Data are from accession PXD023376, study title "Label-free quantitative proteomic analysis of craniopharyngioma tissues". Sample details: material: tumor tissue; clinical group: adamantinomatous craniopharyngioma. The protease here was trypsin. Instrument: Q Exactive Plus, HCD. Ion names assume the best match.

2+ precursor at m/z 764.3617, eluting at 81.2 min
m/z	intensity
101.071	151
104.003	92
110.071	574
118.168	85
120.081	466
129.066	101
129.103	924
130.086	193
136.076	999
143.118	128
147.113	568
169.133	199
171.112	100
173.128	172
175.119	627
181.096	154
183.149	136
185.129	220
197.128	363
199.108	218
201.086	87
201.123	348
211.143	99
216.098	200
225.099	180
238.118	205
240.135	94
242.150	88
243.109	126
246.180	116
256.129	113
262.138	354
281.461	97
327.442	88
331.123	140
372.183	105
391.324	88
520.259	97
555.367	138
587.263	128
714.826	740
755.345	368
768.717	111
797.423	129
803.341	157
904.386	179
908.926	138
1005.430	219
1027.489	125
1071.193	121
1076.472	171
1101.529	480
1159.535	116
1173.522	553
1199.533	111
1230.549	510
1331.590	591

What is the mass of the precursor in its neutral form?
1526.709 Da, from (m/z − 1.00728) × 2.

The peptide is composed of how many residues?
A total of 14 residues.

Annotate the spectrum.
mz,ion
147.113,y1 +K
262.138,y2 +D
803.341,y6
904.386,y7 +T
1005.430,y8 +T
1076.472,y9 +A
1173.522,y10 +P
587.263,y10 2+
1230.549,y11 +G
1331.590,y12 +T
714.826,y13 2+ +P
197.128,b2 +VP
129.103,y1-H2O
130.086,y1-NH3
169.133,a2
755.345,precursor-H2O 2+
171.112,internal-PT-CO
181.096,internal-PT-H2O
199.108,internal-PT
238.118,internal-PTG-H2O
256.129,internal-PTG
120.081,immonium F

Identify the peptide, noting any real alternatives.
VPTGPATTFC[Carbamidomethyl]SFDK 99%

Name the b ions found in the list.
b2.

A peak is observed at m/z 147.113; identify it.
m/z 147.113 = y1; the last residue (K), charge 1+.